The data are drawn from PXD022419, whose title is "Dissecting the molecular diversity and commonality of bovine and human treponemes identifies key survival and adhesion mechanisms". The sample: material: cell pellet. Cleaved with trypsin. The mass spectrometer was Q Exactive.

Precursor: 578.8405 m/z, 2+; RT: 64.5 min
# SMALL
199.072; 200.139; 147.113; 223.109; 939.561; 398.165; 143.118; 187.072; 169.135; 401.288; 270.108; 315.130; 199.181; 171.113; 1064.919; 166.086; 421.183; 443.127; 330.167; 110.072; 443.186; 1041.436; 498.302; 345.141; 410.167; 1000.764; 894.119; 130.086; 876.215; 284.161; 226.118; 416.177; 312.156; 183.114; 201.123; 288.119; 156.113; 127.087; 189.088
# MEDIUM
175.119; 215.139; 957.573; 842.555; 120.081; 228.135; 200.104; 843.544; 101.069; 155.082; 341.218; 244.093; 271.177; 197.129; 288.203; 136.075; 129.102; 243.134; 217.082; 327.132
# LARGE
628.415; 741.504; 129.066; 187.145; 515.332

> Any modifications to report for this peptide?
None.

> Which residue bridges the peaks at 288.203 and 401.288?
The difference is 113.085, which corresponds to leucine or isoleucine (L/I), residue mass 113.084.

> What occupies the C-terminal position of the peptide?
R = arginine.

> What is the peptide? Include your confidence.
AGADTILNILR
ID confidence: 99%
Lower-ranked matches: none found

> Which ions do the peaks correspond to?
628.415 -> y5; 741.504 -> y6; 129.066 -> b2; 187.145 -> int TI-CO; 515.332 -> y4; 175.119 -> y1; 215.139 -> int TI; 957.573 -> y8; 842.555 -> y7; 228.135 -> int LN; 200.104 -> b3; 101.069 -> a2; 341.218 -> int ILN; 244.093 -> int GAD; 271.177 -> y2-NH3; 197.129 -> int TI-H2O; 288.203 -> y2; 217.082 -> int DT; 199.072 -> int DT-H2O; 200.139 -> int LN-CO; 939.561 -> y8-H2O; 398.165 -> b5-H2O; 187.072 -> int AD; 401.288 -> y3; 270.108 -> int ADT-H2O; 315.130 -> b4; 330.167 -> int DTI; 498.302 -> y4-NH3; 345.141 -> int GADT; 416.177 -> b5; 312.156 -> int DTI-H2O; 288.119 -> int ADT; 189.088 -> int DT-CO